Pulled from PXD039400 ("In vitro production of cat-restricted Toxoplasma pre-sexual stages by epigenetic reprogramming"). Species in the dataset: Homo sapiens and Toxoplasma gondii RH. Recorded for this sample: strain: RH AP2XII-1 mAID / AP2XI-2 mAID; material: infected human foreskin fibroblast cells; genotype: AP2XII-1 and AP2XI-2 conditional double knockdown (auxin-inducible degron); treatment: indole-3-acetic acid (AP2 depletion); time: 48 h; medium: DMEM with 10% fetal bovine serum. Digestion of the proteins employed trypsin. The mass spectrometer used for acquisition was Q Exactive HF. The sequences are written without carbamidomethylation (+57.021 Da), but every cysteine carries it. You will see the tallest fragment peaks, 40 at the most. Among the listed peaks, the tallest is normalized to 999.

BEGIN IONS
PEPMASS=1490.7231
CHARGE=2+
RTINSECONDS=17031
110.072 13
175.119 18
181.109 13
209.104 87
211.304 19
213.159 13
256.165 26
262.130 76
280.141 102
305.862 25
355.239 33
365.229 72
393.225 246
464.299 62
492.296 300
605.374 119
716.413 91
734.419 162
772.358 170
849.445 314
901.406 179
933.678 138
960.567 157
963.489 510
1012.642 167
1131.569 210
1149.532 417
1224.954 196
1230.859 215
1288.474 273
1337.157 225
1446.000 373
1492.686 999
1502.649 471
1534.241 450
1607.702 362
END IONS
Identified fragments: 175.119 = y1, 772.358 = y6, 901.406 = y7, 1149.532 = y9, 1492.686 = y12, 1607.702 = y13, 209.104 = b2, 280.141 = b3, 393.225 = b4, 492.296 = b5, 605.374 = b6, 734.419 = b7, 849.445 = b8, 963.489 = b9, 1131.569 = b11, 262.130 = b3-H2O, 716.413 = b7-H2O, 181.109 = a2, 365.229 = a4, 464.299 = a5, 213.159 = internal-IV, 256.165 = internal-AAI, 110.072 = immonium H
Sequence: HAAIVLEDNPALEDTLEFTEGYTFER - almost certain, 99%
Modified residues: none | Elemental formula: C133H198N32O46 | Calculated monoisotopic mass: 2979.4138 Da | Intensity explained: 62% | Bonds covered: 15 of 25 | Taxon: Toxoplasma gondii | Observed mass: 2979.432 Da | Residues whose order the peaks leave open: H1-A2, P10-A11, L12-E13, T15-E17, F18-T19, G21-E25